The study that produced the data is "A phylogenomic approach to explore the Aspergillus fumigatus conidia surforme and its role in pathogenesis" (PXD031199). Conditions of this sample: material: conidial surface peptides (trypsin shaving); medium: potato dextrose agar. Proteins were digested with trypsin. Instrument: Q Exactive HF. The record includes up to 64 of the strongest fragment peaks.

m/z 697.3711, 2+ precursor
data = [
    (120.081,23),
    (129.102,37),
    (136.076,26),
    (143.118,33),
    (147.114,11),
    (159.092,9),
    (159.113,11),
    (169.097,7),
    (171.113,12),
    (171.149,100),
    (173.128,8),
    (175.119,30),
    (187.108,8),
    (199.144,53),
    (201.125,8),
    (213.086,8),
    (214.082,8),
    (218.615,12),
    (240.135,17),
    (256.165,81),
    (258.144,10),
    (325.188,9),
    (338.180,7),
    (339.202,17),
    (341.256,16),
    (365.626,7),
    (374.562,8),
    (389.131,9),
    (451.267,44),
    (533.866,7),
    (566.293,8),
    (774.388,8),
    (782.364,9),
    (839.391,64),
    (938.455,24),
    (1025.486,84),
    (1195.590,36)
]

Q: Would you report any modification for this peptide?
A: No, none.

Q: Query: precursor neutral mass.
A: Using (m/z − 1.00728) × 2, the mass is 1392.728 Da.

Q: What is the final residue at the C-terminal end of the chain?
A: R, that is, arginine.

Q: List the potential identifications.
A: VVGISVGSEDLYR
Match confidence: 0.99

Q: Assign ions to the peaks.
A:
m/z 175.119: y(1)
m/z 338.180: y(2)
m/z 451.267: y(3)
m/z 566.293: y(4)
m/z 782.364: y(6)
m/z 839.391: y(7)
m/z 938.455: y(8)
m/z 1025.486: y(9)
m/z 1195.590: y(11)
m/z 199.144: b(2)
m/z 256.165: b(3)
m/z 171.149: a(2)
m/z 143.118: int GI-CO
m/z 159.113: int SV-CO
m/z 169.097: int SV-H2O
m/z 171.113: int GI
m/z 187.108: int SV
m/z 240.135: int GIS-H2O
m/z 258.144: int GIS
m/z 389.131: int GSED
m/z 136.076: Y immonium

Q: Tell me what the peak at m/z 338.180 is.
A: m/z 338.180 = y(2); the last 2 residues (YR), charge 1+.

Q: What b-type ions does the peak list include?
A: b2 and b3.

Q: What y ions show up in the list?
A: y1, y2, y3, y4, y6, y7, y8, y9 and y11.